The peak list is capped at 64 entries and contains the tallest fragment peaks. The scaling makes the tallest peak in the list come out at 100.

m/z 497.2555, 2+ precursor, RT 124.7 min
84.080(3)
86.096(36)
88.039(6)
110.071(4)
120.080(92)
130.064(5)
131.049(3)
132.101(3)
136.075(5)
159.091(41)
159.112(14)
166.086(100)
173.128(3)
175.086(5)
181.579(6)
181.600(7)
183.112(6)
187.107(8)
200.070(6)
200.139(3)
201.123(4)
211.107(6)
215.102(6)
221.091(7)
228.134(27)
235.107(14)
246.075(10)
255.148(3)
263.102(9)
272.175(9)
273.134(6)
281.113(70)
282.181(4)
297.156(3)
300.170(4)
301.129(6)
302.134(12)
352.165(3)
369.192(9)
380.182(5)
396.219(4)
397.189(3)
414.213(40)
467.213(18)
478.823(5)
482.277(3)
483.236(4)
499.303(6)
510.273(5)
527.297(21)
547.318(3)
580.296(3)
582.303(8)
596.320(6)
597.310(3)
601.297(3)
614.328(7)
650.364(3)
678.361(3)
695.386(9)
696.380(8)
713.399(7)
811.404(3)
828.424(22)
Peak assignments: 166.086: y1 +F, 281.113: y2 +D, 380.182: y3 +V, 467.213: y4 +S, 580.296: y5 +L, 228.134: b2 +LN, 414.213: b3 +W, 527.297: b4 +L, 614.328: b5 +S, 713.399: b6 +V, 828.424: b7 +D, 263.102: y2-18, 211.107: b2-17, 397.189: b3-17, 510.273: b4-17, 596.320: b5-18, 695.386: b6-18, 811.404: b7-17, 200.139: a2, 499.303: a4, 159.112: internal SV-28, 173.128: internal LS-28, 183.112: internal LS-18, 187.107: internal SV, 201.123: internal LS, 215.102: internal VD, 272.175: internal WL-28, 273.134: internal NW-28, 300.170: internal WL, 301.129: internal NW, 302.134: internal SVD, 86.096: immonium L/I, 88.039: immonium D, 120.080: immonium F, 159.091: immonium W
Suggested sequence: LNWLSVDF
How sure: near certain
Modified residues: none; Theoretical neutral mass: 992.4967 Da; Error: -0.3 ppm; Share of listed intensity explained: 81%; Backbone bonds with an ion: 6 of 7; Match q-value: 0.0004; Protein match: Prostaglandin E synthase 3 (PTGES3, Q15185); Protein positions: 96-103; Termini: one end was not made by the enzyme; Residues the ladder does not order: L1-N2

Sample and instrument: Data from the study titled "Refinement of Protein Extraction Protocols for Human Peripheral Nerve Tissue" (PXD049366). Species sampled: Homo sapiens. Recorded for this sample: material: sural nerve tissue, fresh frozen; extract: RIPA buffer then 8 M urea, Bullet Blender; dose: 10000 µg tissue. Proteins were subjected to digestion with trypsin. The spectra come from Orbitrap Eclipse, and fragmentation was by HCD.